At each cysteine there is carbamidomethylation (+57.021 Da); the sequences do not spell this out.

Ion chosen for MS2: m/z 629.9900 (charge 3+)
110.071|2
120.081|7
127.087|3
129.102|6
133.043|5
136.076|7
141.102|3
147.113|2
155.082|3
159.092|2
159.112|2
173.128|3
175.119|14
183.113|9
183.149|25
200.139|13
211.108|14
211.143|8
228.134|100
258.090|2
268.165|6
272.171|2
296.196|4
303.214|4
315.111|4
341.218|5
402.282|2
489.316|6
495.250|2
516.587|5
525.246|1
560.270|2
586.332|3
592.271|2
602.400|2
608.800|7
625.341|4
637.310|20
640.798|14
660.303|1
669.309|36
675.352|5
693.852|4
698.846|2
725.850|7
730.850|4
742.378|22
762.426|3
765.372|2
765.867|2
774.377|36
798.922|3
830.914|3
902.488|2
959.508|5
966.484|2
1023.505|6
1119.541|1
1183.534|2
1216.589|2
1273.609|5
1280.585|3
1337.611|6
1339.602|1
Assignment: INIPIGPCGGM(ox)CLSVKR, probability 99%
Modified residues: oxidation on M11 | Molecular formula: C79H138N24O23S3 | Monoisotopic mass: 1886.9529 Da | Residues whose order the peaks leave open: I1-N2, G10-M11
Fragment assignments: 228.134: b2 | 774.377: y14^2 | 669.309: y12^2 | 183.149: int. IP-CO | 742.378: y14-CH4SO^2 | 637.310: y12-CH4SO^2 | 640.798: y11^2 | 175.119: y1 | 211.108: b2-NH3 | 200.139: a2 | 211.143: int. IP | 608.800: y11-CH4SO^2 | 725.850: y13^2 | 1337.611: y12 | 489.316: y4 | 1023.505: y9 | 268.165: int. PIG | 341.218: b3 | 959.508: y9-CH4SO | 1273.609: y12-CH4SO | 133.043: imm. C(cam) | 516.587: y14^3 | 693.852: y13-CH4SO^2 | 303.214: y2 | 315.111: int. GPC | 127.087: int. GP-CO | 1280.585: y11 | 155.082: int. GP | 762.426: y6 | 830.914: y15^2 | 798.922: y15-CH4SO^2 | 1183.534: y10 | 602.400: y5 | 1216.589: y11-CH4SO | 258.090: int. PC | 402.282: y3 | 560.270: y10-CH4SO^2 | 765.867: y14-NH3^2 | 966.484: y8 | 902.488: y8-CH4SO | 592.271: y10^2 | 765.372: y14-H2O^2 | 660.303: y12-H2O^2 | 525.246: int. PIGPC | 1119.541: y10-CH4SO

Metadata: Source organism: Homo sapiens. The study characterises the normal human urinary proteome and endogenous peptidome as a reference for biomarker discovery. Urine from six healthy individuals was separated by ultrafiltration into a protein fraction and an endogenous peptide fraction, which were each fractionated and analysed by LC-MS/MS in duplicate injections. Conditions of this sample: material: urine; clinical group: healthy; extract: protein fraction (ultrafiltration retentate, digested); fraction: fraction 6; method: LC-MS/MS, Q Exactive. Fragmentation = HCD.